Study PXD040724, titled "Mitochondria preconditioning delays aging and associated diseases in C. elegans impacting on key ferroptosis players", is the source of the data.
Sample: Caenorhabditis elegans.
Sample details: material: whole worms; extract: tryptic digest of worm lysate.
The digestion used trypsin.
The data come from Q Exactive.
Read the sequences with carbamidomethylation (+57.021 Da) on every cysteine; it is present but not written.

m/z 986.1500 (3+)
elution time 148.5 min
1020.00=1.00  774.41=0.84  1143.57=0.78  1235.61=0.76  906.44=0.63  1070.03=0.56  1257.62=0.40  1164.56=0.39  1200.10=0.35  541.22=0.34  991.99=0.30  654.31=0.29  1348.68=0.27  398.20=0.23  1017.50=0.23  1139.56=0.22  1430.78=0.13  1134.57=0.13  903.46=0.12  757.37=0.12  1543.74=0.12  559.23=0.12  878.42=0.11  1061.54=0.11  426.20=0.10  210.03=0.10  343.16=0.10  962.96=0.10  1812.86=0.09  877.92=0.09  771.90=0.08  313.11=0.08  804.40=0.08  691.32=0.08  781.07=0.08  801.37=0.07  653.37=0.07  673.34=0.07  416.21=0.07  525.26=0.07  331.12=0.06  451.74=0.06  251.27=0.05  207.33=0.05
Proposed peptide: ESGGIDLFVGGIGPDGHIAFNEPGSSLASR
ID confidence: probable, 90%
Mods: none
Calculated monoisotopic mass: 2955.4363 Da
Precursor mass error: -2.7 ppm
Backbone bonds with an ion: 13 of 29
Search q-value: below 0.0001
Source protein: Glucosamine-6-phosphate deaminase (T03F6.3, Q9XVJ2)
Precursor neutral mass: 2955.428 Da
Peaks accounted for:
- 774.41: y8
- 903.46: y9 +E
- 1017.50: y10 +N
- 1164.56: y11 +F
- 1235.61: y12 +A
- 1348.68: y13 +I
- 771.90: y15(2+) +GH
- 877.92: y17(2+) +PD
- 906.44: y18(2+) +G
- 962.96: y19(2+) +I
- 1020.00: y21(2+) +GG
- 331.12: b4
- 559.23: b6 +ID
- 757.37: y8-17
- 1134.57: y23-17(2+)
- 313.11: b4-18
- 426.20: b5-18
- 541.22: b6-18
- 654.31: b7-18
- 801.37: b8-18
- 343.16: int. GGID
- 878.42: y17(2+)+i